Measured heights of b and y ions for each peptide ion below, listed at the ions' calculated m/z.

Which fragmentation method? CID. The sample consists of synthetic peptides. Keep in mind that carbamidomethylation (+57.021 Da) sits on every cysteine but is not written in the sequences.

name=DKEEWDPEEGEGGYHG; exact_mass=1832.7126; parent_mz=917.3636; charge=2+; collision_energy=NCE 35
[373.17:34] <b3>
[376.16:9] <y3>
[403.16:6] <y8²⁺>
[433.18:8] <y4>
[490.20:60] <y5>
[502.21:41] <b4>
[515.21:5] <b8²⁺>
[516.21:8] <y10²⁺>
[608.24:7] <b10²⁺>
[619.25:8] <y6>
[672.76:14] <b11²⁺>
[676.27:114] <y7>
[688.29:101] <b5>
[701.28:6] <b12²⁺>
[731.28:21] <y13²⁺>
[795.80:5] <y14²⁺>
[803.32:536] <b6>
[805.31:66] <y8>
[811.32:7] <b14²⁺>
[859.85:130] <y15²⁺>
[879.85:175] <b15²⁺>
[900.37:145] <b7>
[934.35:22] <y9>
[1029.42:47] <b8>
[1031.41:1000] <y10>
[1146.43:191] <y11>
[1158.46:58] <b9>
[1215.48:13] <b10>
[1332.51:116] <y12>
[1344.52:52] <b11>
[1401.54:11] <b12>
[1458.57:6] <b13>
[1461.56:51] <y13>
[1590.60:43] <y14>
[1621.63:36] <b14>
$$$$

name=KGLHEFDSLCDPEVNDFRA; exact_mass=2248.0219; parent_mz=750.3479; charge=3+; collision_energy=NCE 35
[246.16:17] <y2>
[283.16:1] <b5²⁺>
[299.21:9] <b3>
[356.69:6] <b6²⁺>
[361.19:8] <y6²⁺>
[393.22:198] <y3>
[414.21:20] <b7²⁺>
[425.71:4] <y7²⁺>
[436.27:24] <b4>
[457.72:14] <b8²⁺>
[474.23:505] <y8²⁺>
[508.25:55] <y4>
[514.26:114] <b9²⁺>
[531.75:83] <y9²⁺>
[565.31:24] <b5>
[594.28:273] <b10²⁺>
[611.76:90] <y10²⁺>
[622.29:239] <y5>
[651.79:1000] <b11²⁺>
[668.30:23] <y11²⁺>
[700.32:84] <b12²⁺>
[711.82:52] <y12²⁺>
[712.38:23] <b6>
[721.36:232] <y6>
[764.84:149] <b13²⁺>
[769.33:3] <y13²⁺>
[814.37:296] <b14²⁺>
[827.40:49] <b7>
[842.87:25] <y14²⁺>
[850.41:64] <y7>
[871.40:81] <b15²⁺>
[907.39:19] <y15²⁺>
[914.44:33] <b8>
[928.91:251] <b16²⁺>
[947.46:566] <y8>
[975.92:22] <y16²⁺>
[1002.44:69] <b17²⁺>
[1027.52:116] <b9>
[1032.46:1] <y17²⁺>
[1060.97:43] <y18²⁺>
[1062.49:172] <y9>
[1080.49:3] <b18²⁺>
[1187.55:58] <b10>
[1222.52:57] <y10>
[1302.58:194] <b11>
[1335.60:1] <y11>
[1422.63:3] <y12>
[1528.67:1] <b13>
[1537.66:1] <y13>
$$$$

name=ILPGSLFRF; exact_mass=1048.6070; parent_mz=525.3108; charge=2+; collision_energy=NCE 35
[166.09:5] <y1>
[227.18:68] <b2>
[322.19:2] <y2>
[324.23:2] <b3>
[335.19:1] <y5²⁺>
[381.25:2] <b4>
[412.23:1000] <y7²⁺>
[442.77:25] <b8²⁺>
[468.28:8] <b5>
[468.77:8] <y8²⁺>
[469.26:13] <y3>
[581.37:8] <b6>
[582.34:5] <y4>
[669.37:4] <y5>
[726.39:6] <y6>
[728.43:3] <b7>
[823.45:231] <y7>
[884.54:10] <b8>
[936.53:1] <y8>
$$$$

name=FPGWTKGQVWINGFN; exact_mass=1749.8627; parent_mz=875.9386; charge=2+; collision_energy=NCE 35
[280.13:15] <y2>
[302.15:23] <b3>
[337.15:13] <y3>
[451.19:96] <y4>
[488.23:61] <b4>
[501.26:12] <b9²⁺>
[564.28:81] <y5>
[589.28:35] <b5>
[594.30:24] <b10²⁺>
[632.33:19] <y11²⁺>
[650.85:83] <b11²⁺>
[707.87:70] <b12²⁺>
[717.37:132] <b6>
[725.37:26] <y12²⁺>
[736.38:67] <b13²⁺>
[750.36:253] <y6>
[774.39:80] <b7>
[802.40:285] <y14²⁺>
[809.91:1000] <b14²⁺>
[849.43:102] <y7>
[902.45:142] <b8>
[977.48:11] <y8>
[1001.52:446] <b9>
[1034.51:49] <y9>
[1162.60:52] <y10>
[1187.60:303] <b10>
[1263.65:94] <y11>
[1300.68:506] <b11>
[1414.73:60] <b12>
[1449.73:13] <y12>
[1471.75:29] <b13>
[1506.75:49] <y13>
[1603.80:4] <y14>
$$$$

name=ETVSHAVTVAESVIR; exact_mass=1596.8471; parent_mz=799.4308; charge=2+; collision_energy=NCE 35
[231.10:1] <b2>
[288.20:22] <y2>
[330.17:8] <b3>
[387.23:25] <y7²⁺>
[387.27:25] <y3>
[413.21:14] <b8²⁺>
[417.20:16] <b4>
[474.30:185] <y4>
[487.29:2] <y9²⁺>
[498.26:7] <b10²⁺>
[554.26:106] <b5>
[591.34:283] <y11²⁺>
[603.35:135] <y5>
[606.30:9] <b12²⁺>
[625.29:344] <b6>
[634.85:304] <y12²⁺>
[674.38:473] <y6>
[684.39:182] <y13²⁺>
[712.38:16] <b14²⁺>
[724.36:318] <b7>
[734.91:163] <y14²⁺>
[773.45:309] <y7>
[825.41:62] <b8>
[874.50:1000] <y8>
[924.48:86] <b9>
[973.57:945] <y9>
[995.52:67] <b10>
[1044.60:908] <y10>
[1124.56:89] <b11>
[1181.66:205] <y11>
[1211.59:10] <b12>
[1268.70:102] <y12>
[1310.66:9] <b13>
[1367.76:11] <y13>
[1423.74:48] <b14>
$$$$

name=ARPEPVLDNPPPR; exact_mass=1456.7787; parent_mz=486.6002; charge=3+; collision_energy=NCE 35
[175.12:25] <y1>
[185.12:24] <y3²⁺>
[228.15:53] <b2>
[233.64:398] <y4²⁺>
[272.17:53] <y2>
[276.15:81] <b5²⁺>
[290.66:203] <y5²⁺>
[325.68:240] <b6²⁺>
[348.18:158] <y6²⁺>
[369.22:464] <y3>
[382.23:437] <b7²⁺>
[404.72:195] <y7²⁺>
[439.74:317] <b8²⁺>
[454.24:125] <b4>
[454.25:125] <y8²⁺>
[466.28:1000] <y4>
[496.76:281] <b9²⁺>
[502.78:22] <y9²⁺>
[545.29:190] <b10²⁺>
[551.29:87] <b5>
[567.30:7] <y10²⁺>
[580.32:179] <y5>
[593.81:13] <b11²⁺>
[615.83:30] <y11²⁺>
[642.34:13] <b12²⁺>
[650.36:757] <b6>
[693.88:5] <y12²⁺>
[695.35:119] <y6>
[763.45:179] <b7>
[808.43:47] <y7>
[878.47:160] <b8>
[907.50:1] <y8>
[992.52:91] <b9>
$$$$

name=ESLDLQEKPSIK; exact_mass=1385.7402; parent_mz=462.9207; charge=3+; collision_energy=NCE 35
[147.11:44] <y1>
[174.12:5] <y3²⁺>
[217.08:22] <b2>
[222.64:62] <y4²⁺>
[260.20:20] <y2>
[286.69:66] <y5²⁺>
[330.17:16] <b3>
[347.23:11] <y3>
[351.21:147] <y6²⁺>
[415.24:932] <y7²⁺>
[444.28:680] <y4>
[445.19:322] <b4>
[471.78:683] <y8²⁺>
[472.24:513] <b8²⁺>
[520.77:107] <b9²⁺>
[529.30:1000] <y9²⁺>
[558.28:69] <b5>
[564.28:17] <b10²⁺>
[572.38:55] <y5>
[585.84:363] <y10²⁺>
[620.82:40] <b11²⁺>
[629.36:57] <y11²⁺>
[686.34:12] <b6>
[701.42:22] <y6>
$$$$

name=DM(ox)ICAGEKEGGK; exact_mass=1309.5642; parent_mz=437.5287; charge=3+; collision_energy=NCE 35
[131.08:1] <y3²⁺>
[147.11:5] <y1>
[204.13:1] <y2>
[261.16:14] <y3>
[263.07:128] <b2>
[324.17:2] <y6²⁺>
[352.68:29] <y7²⁺>
[376.15:24] <b3>
[388.20:65] <y8²⁺>
[390.20:21] <y4>
[468.22:334] <y9²⁺>
[518.29:22] <y5>
[524.76:1000] <y10²⁺>
[536.18:4] <b4>
[554.23:9] <b10²⁺>
[582.74:12] <b11²⁺>
[598.28:16] <y11²⁺>
[607.22:9] <b5>
[647.34:1] <y6>
[664.24:1] <b6>
[704.36:5] <y7>
[775.39:12] <y8>
[793.29:2] <b7>
[921.38:1] <b8>
[935.43:1] <y9>
$$$$

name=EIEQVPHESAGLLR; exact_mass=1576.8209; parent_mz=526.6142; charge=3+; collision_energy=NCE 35
[175.12:4] <y1>
[201.15:3] <y3²⁺>
[243.13:17] <b2>
[265.18:6] <y5²⁺>
[288.20:16] <y2>
[308.69:2] <y6²⁺>
[372.18:9] <b3>
[373.21:6] <y7²⁺>
[401.29:9] <y3>
[417.21:5] <b7²⁺>
[441.74:117] <y8²⁺>
[458.31:69] <y4>
[481.73:31] <b8²⁺>
[490.27:874] <y9²⁺>
[500.24:7] <b4>
[529.35:4] <y5>
[539.80:1000] <y10²⁺>
[560.77:5] <b10²⁺>
[589.28:2] <b11²⁺>
[599.30:7] <b5>
[603.83:390] <y11²⁺>
[616.38:9] <y6>
[668.35:202] <y12²⁺>
[696.36:2] <b6>
[702.36:3] <b13²⁺>
[724.90:9] <y13²⁺>
[745.42:5] <y7>
[833.42:2] <b7>
[882.48:2] <y8>
[979.53:3] <y9>
$$$$